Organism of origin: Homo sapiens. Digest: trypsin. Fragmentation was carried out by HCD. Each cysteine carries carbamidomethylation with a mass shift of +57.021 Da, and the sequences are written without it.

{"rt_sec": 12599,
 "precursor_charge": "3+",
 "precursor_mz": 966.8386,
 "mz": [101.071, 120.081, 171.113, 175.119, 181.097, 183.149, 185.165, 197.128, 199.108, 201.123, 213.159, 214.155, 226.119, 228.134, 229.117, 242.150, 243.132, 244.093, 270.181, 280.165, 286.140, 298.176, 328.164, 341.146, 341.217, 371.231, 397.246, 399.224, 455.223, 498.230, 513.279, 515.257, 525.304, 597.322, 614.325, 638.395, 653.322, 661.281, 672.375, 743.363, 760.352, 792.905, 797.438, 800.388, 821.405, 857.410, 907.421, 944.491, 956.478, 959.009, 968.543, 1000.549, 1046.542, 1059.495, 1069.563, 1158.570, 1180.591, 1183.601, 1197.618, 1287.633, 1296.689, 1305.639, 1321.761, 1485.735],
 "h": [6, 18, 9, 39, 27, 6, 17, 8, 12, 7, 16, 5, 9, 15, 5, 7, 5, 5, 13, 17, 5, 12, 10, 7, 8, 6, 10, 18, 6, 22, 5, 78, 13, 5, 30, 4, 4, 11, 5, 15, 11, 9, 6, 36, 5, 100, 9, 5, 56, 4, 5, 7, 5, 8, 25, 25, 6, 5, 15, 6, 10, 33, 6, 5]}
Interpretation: VIGEPTSLM[Oxidation]DVFPTVVQLVGGEVPQDR - 99%
Modified residues: oxidation on M9 | Molecular formula: C128H208N32O42S | Theoretical neutral mass: 2897.4845 Da | Cleavages seen: 18 of 26 | Source protein: Arylsulfatase D (ARSD, P51689) | Position in protein: 407-433 | Residues whose order the peaks leave open: V1-I2, P5-T6, S7-L8, M9-D10, P13-V15, P24-D26
Marked peaks: immonium Q (101.071) | immonium F (120.081) | internal IG (171.113) | y(1) (175.119) | internal PT-H2O (181.097) | a(2) (185.165) | internal VP (197.128) | internal PT (199.108) | internal SL (201.123) | b(2) (213.159) | internal QL-CO (214.155) | internal PQ (226.119) | internal VQ (228.134) | internal EV (229.117) | internal QL (242.150) | internal QD (244.093) | b(3) (270.181) | internal PTV-H2O (280.165) | internal PTS (286.140) | internal PTV (298.176) | internal PQD (341.146) | internal VQL (341.217) | a(4) (371.231) | internal PTVV (397.246) | b(4) (399.224) | y(4)-NH3 (498.230) | y(4) (515.257) | internal PTVVQ (525.304) | b(6) (597.322) | y(5) (614.325) | internal PTSLM[Oxidation]D (661.281) | y(6) (743.363) | b(8) (797.438) | y(7) (800.388) | y(8) (857.410) | y(9) (956.478) | b(10) (1059.495) | y(10) (1069.563) | b(11) (1158.570) | y(11)-NH3 (1180.591) | y(11) (1197.618) | b(12)-H2O (1287.633) | y(12) (1296.689) | b(12) (1305.639) | b(14)-H2O (1485.735)